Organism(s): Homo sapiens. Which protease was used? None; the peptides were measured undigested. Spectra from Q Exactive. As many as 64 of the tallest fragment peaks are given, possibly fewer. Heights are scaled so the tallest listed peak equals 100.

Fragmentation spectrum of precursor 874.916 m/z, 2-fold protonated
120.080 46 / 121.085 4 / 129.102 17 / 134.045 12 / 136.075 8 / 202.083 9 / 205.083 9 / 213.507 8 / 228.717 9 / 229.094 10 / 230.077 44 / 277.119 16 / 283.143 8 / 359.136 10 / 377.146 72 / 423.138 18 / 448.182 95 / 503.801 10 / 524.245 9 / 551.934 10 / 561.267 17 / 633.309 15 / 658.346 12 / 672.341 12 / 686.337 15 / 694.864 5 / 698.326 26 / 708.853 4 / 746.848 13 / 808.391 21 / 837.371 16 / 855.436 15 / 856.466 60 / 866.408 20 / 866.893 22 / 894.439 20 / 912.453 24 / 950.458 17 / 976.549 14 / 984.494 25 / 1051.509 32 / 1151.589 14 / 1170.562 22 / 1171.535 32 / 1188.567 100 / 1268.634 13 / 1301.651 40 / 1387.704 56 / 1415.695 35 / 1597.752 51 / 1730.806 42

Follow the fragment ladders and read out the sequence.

Taking the precursor at m/z 874.916 with its charge of 2+, we get a neutral mass of 1747.817 Da.

y ions in order from the C-terminus, measured from water plus a proton (19.018):
y1 134.045: +115.027 = D
y2 205.083: +71.038 = A
y 837.371: +632.288 = an open gap
y 950.458: +113.087 = L/I
y 1051.509: +101.051 = T
y 1188.567: +137.058 = H
y 1301.651: +113.084 = L/I
Gap from the last y ion to MH+: 447.17 = an open gap

b fragments, read from the N-terminus, starting with one proton (1.007):
b2 230.077: +229.070 = perhaps D + N (order unknown)
b3 377.146: +147.069 = F
b4 448.182: +71.036 = A
b5 561.267: +113.085 = L/I
b6 698.326: +137.059 = H
b8 912.453: +214.127 = perhaps L/I + T (order unknown)
b 1268.634: +356.181 = an open gap
b 1415.695: +147.061 = F
Gap from the last b ion to MH+ - H2O: 315.12 = perhaps E + W (order unknown)

Given the precursor mass, the b ion at 1415.695 and the y ion at 205.083 break bonds that are 129.05 apart: E

Partial sequence: [229.070 Da]FALHTL[356.181 Da]FEAD. Any L could be I.

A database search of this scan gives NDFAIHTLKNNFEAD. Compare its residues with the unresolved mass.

229.070 = ND (calculated 229.070)
356.181 = KNN (calculated 356.181)
Peptide mass: 1747.817 Da (calculated).

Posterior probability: 99%
Ions assigned: 1188.567 is y10; 448.182 is b4; 377.146 is b3; 1387.704 is a12; 120.080 is imm(F); 230.077 is b2; 1301.651 is y11; 1415.695 is b12; 1051.509 is y9; 1171.535 is y10-NH3; 698.326 is b6; 912.453 is b8; 1170.562 is y10-H2O; 808.391 is b14(2+); 894.439 is b8-H2O; 866.408 is precursor-NH3(2+); 950.458 is y8; 561.267 is b5; 277.119 is internal FE; 837.371 is y7; 1268.634 is b11; 134.045 is y1; 359.136 is b3-H2O; 229.094 is internal NN; 205.083 is y2; 202.083 is a2; 121.085 is imm(F) isotope